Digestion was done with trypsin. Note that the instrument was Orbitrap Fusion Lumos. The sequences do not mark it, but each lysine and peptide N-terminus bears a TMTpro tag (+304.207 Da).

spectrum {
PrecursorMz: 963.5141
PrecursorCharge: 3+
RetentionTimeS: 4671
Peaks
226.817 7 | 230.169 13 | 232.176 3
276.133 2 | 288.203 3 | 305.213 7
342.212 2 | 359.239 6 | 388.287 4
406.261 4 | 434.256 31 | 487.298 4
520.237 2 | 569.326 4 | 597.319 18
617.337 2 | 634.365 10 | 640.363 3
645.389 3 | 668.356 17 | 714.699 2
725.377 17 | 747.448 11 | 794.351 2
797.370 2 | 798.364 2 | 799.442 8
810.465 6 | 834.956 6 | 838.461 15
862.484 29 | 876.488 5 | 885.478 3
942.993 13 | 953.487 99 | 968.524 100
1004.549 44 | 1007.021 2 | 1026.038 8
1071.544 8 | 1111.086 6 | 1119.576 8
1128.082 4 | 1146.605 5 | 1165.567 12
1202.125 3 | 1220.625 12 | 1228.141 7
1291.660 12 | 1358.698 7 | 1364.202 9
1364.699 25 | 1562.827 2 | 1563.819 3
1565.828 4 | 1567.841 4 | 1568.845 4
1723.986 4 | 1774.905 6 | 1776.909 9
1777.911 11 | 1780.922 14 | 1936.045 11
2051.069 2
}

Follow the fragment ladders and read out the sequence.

Converting the precursor at m/z 963.5141 (3+) to neutral mass gives 2887.520 Da.

y ions in order from the C-terminus, measured from water plus a proton (19.018):
y2 288.203: +269.185 = perhaps L/I + R (order unknown)
y3 359.239: +71.036 = A
y4 487.298: +128.059 = Q
y5 634.365: +147.067 = F
y6 747.448: +113.083 = L/I
y7 876.488: +129.040 = E
y8 1004.549: +128.061 = Q
y9 1119.576: +115.027 = D
y10 1220.625: +101.049 = T
y11 1291.660: +71.035 = A
y ion 1936.045: +644.385 = an open gap
y ion 2051.069: +115.024 = D
What remains between the final y ion and the whole peptide (MH+)? 837.46 = an open gap

b series read N-terminus first; origin at a proton (1.007):
b1 434.256: +433.249 = E with the terminal +304.21
b2 597.319: +163.063 = Y
b3 668.356: +71.037 = A
b4 725.377: +57.021 = G
b5 838.461: +113.084 = L/I
b6 953.487: +115.026 = D
b8 1165.567: +212.080 = perhaps D + P (order unknown)

Between the cleavages of b 1165.567 and y 1291.660, by the precursor mass: 432.31 = K(+304.21)

So far the sequence reads EYAGLD[212.080 Da]KATDQELFQA[269.185 Da], with masses in place of the unread parts. L is written for L/I.

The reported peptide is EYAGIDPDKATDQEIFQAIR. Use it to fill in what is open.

PD accounts for the 212.080 gap (calc. 212.080).
IR accounts for the 269.185 gap (calc. 269.185).
The whole peptide comes to 2887.521 Da, against 2887.520 measured.

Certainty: 99%
Peak assignments:
276.133  internal FQ
288.203  y2
305.213  cleaved tag
342.212  y3-NH3
359.239  y3
406.261  a1
434.256  b1
487.298  y4
569.326  a2
597.319  b2
617.337  y5-NH3
634.365  y5
640.363  a3
645.389  internal PDK
668.356  b3
725.377  b4
747.448  y6
799.442  b9^2+
810.465  a5
834.956  b10^2+
838.461  b5
862.484  y12^2+
876.488  y7
885.478  b11^2+
942.993  b12^2+
953.487  b6
968.524  y14^2+
1004.549  y8
1007.021  b13^2+
1026.038  y15^2+
1071.544  b14^2+
1111.086  y17^2+
1119.576  y9
1128.082  b15^2+
1146.605  y18^2+
1165.567  b8
1220.625  y10
1228.141  y19^2+
1291.660  y11
1936.045  y14
2051.069  y15